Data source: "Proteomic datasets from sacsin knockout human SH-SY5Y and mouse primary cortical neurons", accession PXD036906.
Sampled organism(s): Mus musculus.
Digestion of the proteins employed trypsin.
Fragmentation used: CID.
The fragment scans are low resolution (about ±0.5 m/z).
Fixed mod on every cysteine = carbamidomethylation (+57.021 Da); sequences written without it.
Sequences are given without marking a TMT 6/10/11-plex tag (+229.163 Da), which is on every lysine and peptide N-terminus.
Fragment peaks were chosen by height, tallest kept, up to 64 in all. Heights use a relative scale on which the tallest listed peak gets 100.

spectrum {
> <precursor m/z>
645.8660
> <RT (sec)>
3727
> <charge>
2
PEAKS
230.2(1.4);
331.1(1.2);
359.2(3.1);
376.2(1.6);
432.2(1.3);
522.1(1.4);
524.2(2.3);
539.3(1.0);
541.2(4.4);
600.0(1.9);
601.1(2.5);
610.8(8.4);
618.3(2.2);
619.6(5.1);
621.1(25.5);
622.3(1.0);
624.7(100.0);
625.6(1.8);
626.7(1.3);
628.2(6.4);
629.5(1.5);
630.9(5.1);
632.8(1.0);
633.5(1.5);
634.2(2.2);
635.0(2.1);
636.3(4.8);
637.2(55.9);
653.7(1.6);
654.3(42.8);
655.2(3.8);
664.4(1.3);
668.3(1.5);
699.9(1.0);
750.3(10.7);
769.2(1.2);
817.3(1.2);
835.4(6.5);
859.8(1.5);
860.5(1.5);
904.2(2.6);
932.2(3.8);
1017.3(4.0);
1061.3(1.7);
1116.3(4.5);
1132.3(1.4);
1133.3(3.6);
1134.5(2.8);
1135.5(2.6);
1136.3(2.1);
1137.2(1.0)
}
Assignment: EYDIPGLVR - almost certain, 99%
PTMs: only the fixed ones; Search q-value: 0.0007; Measured neutral mass: 1289.717 Da; Order not fixed by the main ion series: Y2-D3, P5-G6
Fragment matches:
y5	541.2
y6	654.3
y8	932.2
b1	359.2
b4	750.3
b6	904.2
b7	1017.3
b8	1116.3
y5-NH3	524.2
y6-H2O	636.3
y6 iso1	655.2